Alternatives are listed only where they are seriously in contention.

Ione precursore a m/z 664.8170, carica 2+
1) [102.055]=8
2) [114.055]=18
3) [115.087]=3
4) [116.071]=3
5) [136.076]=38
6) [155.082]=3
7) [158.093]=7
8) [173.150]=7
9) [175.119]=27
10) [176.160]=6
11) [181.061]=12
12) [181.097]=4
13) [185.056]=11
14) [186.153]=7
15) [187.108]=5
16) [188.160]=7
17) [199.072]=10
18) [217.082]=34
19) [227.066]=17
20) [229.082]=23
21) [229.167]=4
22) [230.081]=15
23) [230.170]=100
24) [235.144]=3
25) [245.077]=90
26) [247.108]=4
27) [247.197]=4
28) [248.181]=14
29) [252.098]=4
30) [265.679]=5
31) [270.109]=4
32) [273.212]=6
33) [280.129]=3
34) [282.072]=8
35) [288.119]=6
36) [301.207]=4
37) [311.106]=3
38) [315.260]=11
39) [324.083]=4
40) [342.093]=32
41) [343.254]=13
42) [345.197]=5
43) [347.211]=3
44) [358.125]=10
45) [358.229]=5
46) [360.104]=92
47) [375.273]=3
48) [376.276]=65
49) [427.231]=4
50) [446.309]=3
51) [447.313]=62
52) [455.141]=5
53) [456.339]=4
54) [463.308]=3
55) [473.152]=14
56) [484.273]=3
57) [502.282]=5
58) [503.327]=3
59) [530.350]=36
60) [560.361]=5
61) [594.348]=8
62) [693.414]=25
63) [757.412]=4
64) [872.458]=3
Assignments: y1 +K[TMT6plex] at 376.276, y2 +A at 447.313, y3 +M[Oxidation] at 594.348, y4 +Y at 757.412, b1 +[Acetyl]-A at 114.055, b2 +D at 229.082, b3 +E at 358.125, b4 +D at 473.152, y3-CH4SO at 530.350, y4-CH4SO at 693.414, b4-H2O at 455.141, DED-H2O internal at 342.093, DED internal at 360.104, imm E at 102.055, imm Y at 136.076, cleaved tag at 230.170
Candidates:
1. [Acetyl]-ADEDVYM[Oxidation]AK[TMT6plex] (near certain)
Modified residues: acetylation on the N-terminus, oxidation on M7 and a TMT 6/10/11-plex tag on K9
Elemental formula: C54[13C]4H90N11[15N]O21S
Calculated mass: 1327.6169 Da
Mass error: +1.9 ppm
Intensity explained: 56%
Backbone bonds with an ion: 8 of 8
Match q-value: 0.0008
Precursor neutral mass: 1327.619 Da
Residues whose order the peaks leave open: none

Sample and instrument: Sample species: Emiliania huxleyi. Proteins were proteolysed with trypsin. The peptide ions were fragmented by HCD; the mass spectrometer was Q Exactive HF.